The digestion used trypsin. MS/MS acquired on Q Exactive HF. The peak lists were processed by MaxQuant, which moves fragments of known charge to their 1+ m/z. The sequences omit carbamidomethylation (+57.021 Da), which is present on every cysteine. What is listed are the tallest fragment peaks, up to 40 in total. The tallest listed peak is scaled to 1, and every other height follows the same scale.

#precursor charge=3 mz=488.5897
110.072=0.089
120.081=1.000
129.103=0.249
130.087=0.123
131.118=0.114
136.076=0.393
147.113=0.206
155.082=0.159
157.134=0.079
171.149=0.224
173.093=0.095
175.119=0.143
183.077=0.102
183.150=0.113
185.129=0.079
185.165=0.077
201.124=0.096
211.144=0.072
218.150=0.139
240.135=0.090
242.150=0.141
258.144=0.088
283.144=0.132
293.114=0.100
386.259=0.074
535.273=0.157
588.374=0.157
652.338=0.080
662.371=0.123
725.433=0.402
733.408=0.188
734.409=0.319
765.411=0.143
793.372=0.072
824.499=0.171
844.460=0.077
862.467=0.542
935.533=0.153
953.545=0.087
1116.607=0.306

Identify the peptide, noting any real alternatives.
EAFYEVHGSLIAK 0.99

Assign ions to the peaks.
110.072 Imm-H, 120.081 Imm-F, 129.103 y1-H2O, 130.087 y1-NH3, 136.076 Imm-Y, 147.113 y1, 157.134 int IA-CO, 173.093 a2, 183.077 b2-H2O, 185.129 int IA, 201.124 y2-NH3, 218.150 y2, 240.135 int GSL-H2O, 258.144 int GSL, 293.114 int YE, 588.374 y6, 725.433 y7, 824.499 y8, 935.533 y9-H2O, 953.545 y9, 1116.607 y10

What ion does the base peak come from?
m/z: 120.081 | Ion: Imm-F | Description: the immonium ion of phenylalanine

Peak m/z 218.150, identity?
The ion y2 accounts for m/z 218.150: the last 2 residues (AK), charge 1+.

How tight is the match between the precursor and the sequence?
The calculated value is m/z 488.5892, and the resulting error is +1.1 ppm.

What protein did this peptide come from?
Uncharacterized protein (SMACR_03273, A0A8S9A4T7), residues 504 to 516.